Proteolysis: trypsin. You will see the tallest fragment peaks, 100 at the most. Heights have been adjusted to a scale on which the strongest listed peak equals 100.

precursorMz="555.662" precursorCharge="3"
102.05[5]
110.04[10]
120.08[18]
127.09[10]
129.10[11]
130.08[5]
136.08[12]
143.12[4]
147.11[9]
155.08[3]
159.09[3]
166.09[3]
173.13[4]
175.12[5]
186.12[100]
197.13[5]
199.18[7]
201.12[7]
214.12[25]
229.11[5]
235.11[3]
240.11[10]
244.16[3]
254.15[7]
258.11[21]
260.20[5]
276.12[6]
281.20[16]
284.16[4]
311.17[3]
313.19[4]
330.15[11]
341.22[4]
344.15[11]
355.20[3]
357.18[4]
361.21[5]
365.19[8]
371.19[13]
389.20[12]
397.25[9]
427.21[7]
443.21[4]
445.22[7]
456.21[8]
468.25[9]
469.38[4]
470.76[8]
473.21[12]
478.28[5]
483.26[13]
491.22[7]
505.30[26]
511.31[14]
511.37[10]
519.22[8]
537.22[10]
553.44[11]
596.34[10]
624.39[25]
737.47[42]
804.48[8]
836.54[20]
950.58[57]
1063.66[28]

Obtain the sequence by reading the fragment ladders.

For precursor m/z 555.662 and charge 3+: neutral mass 1663.964 Da.

Reading the y ions from the C-terminus, with water plus a proton (19.018) as the start:
y1 147.11: +128.09 = K
y2 260.20: +113.09 = L/I
y3 397.25: +137.05 = H
y4 511.31: +114.06 = N
y5 624.39: +113.08 = L/I
y6 737.47: +113.08 = L/I
y7 836.54: +99.07 = V
y8 950.58: +114.04 = N
y9 1063.66: +113.08 = L/I
MH+ exceeds the last y ion by 601.31, corresponding to an unassigned stretch

The steps fix {601.31}LNVLLNHLK, where a mass stands for residues that they leave open. L stands for leucine or isoleucine, which have the same mass.

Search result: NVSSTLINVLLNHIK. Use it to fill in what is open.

601.31 = NVSSTL (calculated 601.307)
Calculated mass 1663.962 Da; observed 1663.964 Da.

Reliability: very strong
Ions assigned: y1-H2O at 129.10, y1 at 147.11, a2 at 186.12, b2 at 214.12, SST-H2O internal at 258.11, y2 at 260.20, SST internal at 276.12, LIN internal at 341.22, LNH internal at 365.19, SSTL internal at 389.20, y3 at 397.25, LLNH internal at 478.28, y4 at 511.31, y5 at 624.39, y6 at 737.47, y7 at 836.54, y8 at 950.58, y9 at 1063.66